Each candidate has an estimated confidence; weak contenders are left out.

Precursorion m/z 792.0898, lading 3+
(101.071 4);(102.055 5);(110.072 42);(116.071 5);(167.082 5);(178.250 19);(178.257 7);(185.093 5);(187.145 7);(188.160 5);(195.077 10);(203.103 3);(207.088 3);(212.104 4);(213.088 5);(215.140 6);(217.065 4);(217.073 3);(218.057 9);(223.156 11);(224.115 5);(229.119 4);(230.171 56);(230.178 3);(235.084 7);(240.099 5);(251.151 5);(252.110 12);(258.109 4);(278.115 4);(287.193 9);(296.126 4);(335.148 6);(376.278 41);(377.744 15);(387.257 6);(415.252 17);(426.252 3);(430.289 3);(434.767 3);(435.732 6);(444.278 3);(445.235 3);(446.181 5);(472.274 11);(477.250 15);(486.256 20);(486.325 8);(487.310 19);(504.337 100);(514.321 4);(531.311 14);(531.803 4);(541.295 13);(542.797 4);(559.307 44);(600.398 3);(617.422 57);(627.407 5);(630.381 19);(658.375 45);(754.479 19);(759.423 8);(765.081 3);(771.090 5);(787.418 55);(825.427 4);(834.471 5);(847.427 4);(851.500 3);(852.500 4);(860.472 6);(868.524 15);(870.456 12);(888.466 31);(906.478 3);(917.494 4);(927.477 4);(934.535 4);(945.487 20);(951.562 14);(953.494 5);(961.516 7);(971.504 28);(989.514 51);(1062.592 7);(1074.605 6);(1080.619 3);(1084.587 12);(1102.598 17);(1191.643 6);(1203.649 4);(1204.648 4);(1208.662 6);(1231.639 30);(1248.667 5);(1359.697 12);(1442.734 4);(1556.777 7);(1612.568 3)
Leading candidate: [+229.1629]-GQGSVETTIEQM[+15.9949]NHIQK[+229.1629]
Assignment confidence: confident
Mods: a TMT 6/10/11-plex tag on the N-terminus, oxidation on M12 and a TMT 6/10/11-plex tag on K17; Theoretical neutral mass: 2373.2364 Da; Error: +4.7 ppm; Intensity explained: 79%; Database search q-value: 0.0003; Protein: Methyl-accepting chemotaxis sensory transducer with Cache sensor (Dhaf_0078, B8FY42); Neutral mass: 2373.248 Da; Stretches of unproven order: none
Peak labels: imm. Q = 101.071, imm. E = 102.055, imm. H = 110.072, internal TT-H2O = 185.093, internal TI-CO = 187.145, internal TT = 203.103, internal TI = 215.140, internal HI-CO = 223.156, internal NH-CO = 224.115, internal VE = 229.119, tag ion = 230.171, internal EQ-H2O = 240.099, internal HI = 251.151, internal NH = 252.110, internal EQ = 258.109, b1 = 287.193, y1 = 376.278, y4^2 = 377.744, a2 = 387.257, b2 = 415.252, y5-NH3^2 = 426.252, y5^2 = 434.767, a3 = 444.278, b3 = 472.274, y2-H2O = 486.325, y2-NH3 = 487.310, y2 = 504.337, a4 = 531.311, b4-H2O = 541.295, b4 = 559.307, y3-NH3 = 600.398, y3 = 617.422, a5 = 630.381, b5 = 658.375, y4 = 754.479, a6 = 759.423, b6 = 787.418, y5-NH3 = 851.500, a7 = 860.472, y5 = 868.524, b7-H2O = 870.456, b7 = 888.466, y6-CH4SO = 951.562, a8 = 961.516, b8-H2O = 971.504, b8 = 989.514, a9 = 1074.605, b9-H2O = 1084.587, b9 = 1102.598, a10 = 1203.649, a10+i = 1204.648, y8-CH4SO = 1208.662, b10 = 1231.639, b11 = 1359.697, b12-CH4SO = 1442.734, b13-CH4SO = 1556.777

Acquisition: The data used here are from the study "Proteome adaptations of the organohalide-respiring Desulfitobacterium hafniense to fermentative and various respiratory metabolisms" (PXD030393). The sample is from Desulfitobacterium hafniense DCB-2. Recorded for this sample: strain: DCB-2; material: cells; extract: OFF-Gel peptide fraction; fraction: 05. Proteolysis was carried out with trypsin. Setup: Orbitrap Fusion Lumos, HCD.